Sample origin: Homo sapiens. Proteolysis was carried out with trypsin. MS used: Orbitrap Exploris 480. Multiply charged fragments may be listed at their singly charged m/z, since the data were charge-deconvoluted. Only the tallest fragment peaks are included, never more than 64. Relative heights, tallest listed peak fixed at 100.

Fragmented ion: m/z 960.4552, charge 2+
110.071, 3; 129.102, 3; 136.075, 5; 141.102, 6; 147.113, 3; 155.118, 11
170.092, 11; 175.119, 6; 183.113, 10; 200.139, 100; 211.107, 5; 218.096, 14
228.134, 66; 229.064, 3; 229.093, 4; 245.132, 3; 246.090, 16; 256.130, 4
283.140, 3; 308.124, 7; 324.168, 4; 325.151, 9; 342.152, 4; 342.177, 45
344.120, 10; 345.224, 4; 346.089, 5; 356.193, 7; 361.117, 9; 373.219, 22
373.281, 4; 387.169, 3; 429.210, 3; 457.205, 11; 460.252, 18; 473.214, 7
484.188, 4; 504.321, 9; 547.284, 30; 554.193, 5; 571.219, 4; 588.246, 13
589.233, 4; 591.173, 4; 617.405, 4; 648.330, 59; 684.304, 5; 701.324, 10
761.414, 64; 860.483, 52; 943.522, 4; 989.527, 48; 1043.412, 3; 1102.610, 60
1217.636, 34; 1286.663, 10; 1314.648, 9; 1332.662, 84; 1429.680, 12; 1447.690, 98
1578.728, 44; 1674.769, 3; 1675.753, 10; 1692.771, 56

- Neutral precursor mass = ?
  Evaluating 2 × (m/z − 1.00728) gives 1918.896 Da.

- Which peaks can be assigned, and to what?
  175.119 (y1), 200.139 (a2), 211.107 (b2-NH3), 218.096 (int. NM-CO), 228.134 (b2), 246.090 (int. NM), 324.168 (b3-H2O), 325.151 (b3-NH3), 342.177 (b3), 346.089 (int. DN[Deamidated]D), 356.193 (y3-NH3), 361.117 (int. NMD), 373.219 (y3), 460.252 (y4), 473.214 (b4), 547.284 (y5), 571.219 (b5-NH3), 588.246 (b5), 648.330 (y6), 761.414 (y7), 860.483 (y8), 989.527 (y9), 1102.610 (y10), 1217.636 (y11), 1314.648 (y12-H2O), 1332.662 (y12), 1429.680 (y13-H2O), 1447.690 (y13), 1578.728 (y14), 1674.769 (y15-H2O), 1675.753 (y15-NH3), 1692.771 (y15)

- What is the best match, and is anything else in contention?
  NINMDN[Deamidated]DLEVLTSSPTR
Est. probability: 0.99
Runners-up: n/a

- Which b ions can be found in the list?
  b2, b3, b4 and b5.

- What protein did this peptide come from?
  Ubiquitin carboxyl-terminal hydrolase 16 (USP16, Q9Y5T5), residues 539 to 555.